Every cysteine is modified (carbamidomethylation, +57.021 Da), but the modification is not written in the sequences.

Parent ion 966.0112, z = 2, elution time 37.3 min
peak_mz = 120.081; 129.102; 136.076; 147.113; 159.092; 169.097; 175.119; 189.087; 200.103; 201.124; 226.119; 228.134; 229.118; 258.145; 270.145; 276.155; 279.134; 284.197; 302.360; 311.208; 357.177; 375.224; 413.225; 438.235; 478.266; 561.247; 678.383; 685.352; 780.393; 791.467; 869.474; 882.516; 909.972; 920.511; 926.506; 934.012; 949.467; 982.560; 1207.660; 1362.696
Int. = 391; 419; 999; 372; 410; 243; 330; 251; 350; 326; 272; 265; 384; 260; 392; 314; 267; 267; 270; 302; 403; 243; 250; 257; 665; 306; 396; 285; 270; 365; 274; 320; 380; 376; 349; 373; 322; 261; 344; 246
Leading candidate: IPGTSLTQAIAM(+15.99)QDLVEK (fairly high, 90%)
Formula: C83H143N21O29S | Monoisotopic mass: 1930.0081 Da | Explained intensity: 24% | Order not shown by the fragments: I1-L6, T7-A9, A11-L15
Annotated peaks:
129.102,y1-H2O
147.113,y1
258.145,y2-H2O
276.155,y2
375.224,y3
438.235,b5-H2O
869.474,b9
934.012,precursor-CH4SO²⁺
949.467,y8
982.560,b10
1362.696,y12

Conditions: Taxonomy: Legionella pneumophila. The protein sample was treated with trypsin for digestion. Precursors were fragmented using HCD; instrument: Q Exactive.